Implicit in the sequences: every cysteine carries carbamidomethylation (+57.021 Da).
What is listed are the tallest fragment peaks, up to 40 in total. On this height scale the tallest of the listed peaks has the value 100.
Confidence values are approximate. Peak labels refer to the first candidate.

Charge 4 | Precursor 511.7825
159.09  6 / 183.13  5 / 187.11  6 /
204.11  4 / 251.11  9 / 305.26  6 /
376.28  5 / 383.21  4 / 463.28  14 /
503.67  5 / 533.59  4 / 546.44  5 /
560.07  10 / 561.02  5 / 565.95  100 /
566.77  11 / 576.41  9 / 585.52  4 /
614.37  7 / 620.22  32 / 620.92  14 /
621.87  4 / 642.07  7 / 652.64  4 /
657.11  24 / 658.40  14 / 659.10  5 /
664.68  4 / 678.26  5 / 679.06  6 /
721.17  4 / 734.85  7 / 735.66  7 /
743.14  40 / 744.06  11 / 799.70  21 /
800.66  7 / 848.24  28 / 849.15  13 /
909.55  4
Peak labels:
a2: 159.09
y2: 204.11
y3: 305.26
y4: 376.28
y5: 463.28
y16(3+): 565.95
y6: 576.41
y17(3+): 620.22
y12(2+): 657.11
y18(3+): 658.40
y14(2+): 743.14
y15(2+): 799.70
y16(2+): 848.24
Sequence: ADYPIGDKRPELILSATGK [high]
Modified residues: none
Formula: C91H150N24O29
Calculated monoisotopic mass: 2043.1001 Da
Precursor error: +0.4 ppm
Share of listed intensity explained: 63%
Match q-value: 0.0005
Precursor neutral mass: 2043.101 Da
Residues the ladder does not order: G6-D7, K8-I13, G18-K19

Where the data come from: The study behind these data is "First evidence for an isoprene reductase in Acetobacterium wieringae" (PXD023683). Recorded for this sample: organism: enrichment culture (Acetobacterium wieringae and Comamonas sp.); material: cells; medium: H2/bicarbonate minimal medium; treatment: isoprene; time: 10 days. The digesting enzyme was trypsin. The peptide ions were fragmented by HCD; the mass spectrometer was Orbitrap Fusion Lumos. Fragment masses are of low resolution, good to about 0.5 m/z.